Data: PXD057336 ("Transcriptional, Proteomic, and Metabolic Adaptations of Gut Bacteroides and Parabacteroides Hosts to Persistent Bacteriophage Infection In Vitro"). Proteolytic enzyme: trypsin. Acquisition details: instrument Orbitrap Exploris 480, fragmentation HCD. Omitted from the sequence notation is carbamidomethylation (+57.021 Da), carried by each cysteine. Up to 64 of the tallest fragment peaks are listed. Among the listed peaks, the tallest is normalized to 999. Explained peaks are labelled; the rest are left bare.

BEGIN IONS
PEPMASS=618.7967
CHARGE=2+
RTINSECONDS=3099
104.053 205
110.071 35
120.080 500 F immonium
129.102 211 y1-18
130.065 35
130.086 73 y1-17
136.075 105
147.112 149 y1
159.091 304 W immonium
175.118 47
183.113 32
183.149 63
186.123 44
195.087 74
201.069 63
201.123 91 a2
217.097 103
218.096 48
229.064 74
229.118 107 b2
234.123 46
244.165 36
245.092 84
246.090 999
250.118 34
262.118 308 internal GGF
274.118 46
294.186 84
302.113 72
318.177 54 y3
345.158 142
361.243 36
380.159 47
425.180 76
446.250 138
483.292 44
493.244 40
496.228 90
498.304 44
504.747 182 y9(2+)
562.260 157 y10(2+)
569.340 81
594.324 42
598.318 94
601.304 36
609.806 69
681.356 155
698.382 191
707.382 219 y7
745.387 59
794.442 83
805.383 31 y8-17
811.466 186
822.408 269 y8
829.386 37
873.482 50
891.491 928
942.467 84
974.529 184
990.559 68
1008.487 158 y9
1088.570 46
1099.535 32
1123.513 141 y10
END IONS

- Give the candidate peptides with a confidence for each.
  IDWDGGFKGNK, 90%
Further peaks fit a co-eluting peptide: MNVPISGKDFK (2+), giving 246.090 -> b2 | 345.158 -> b3 | 594.324 -> y5 | 681.356 -> y6 | 794.442 -> y7 | 891.491 -> y8 | 942.467 -> b9 | 990.559 -> y9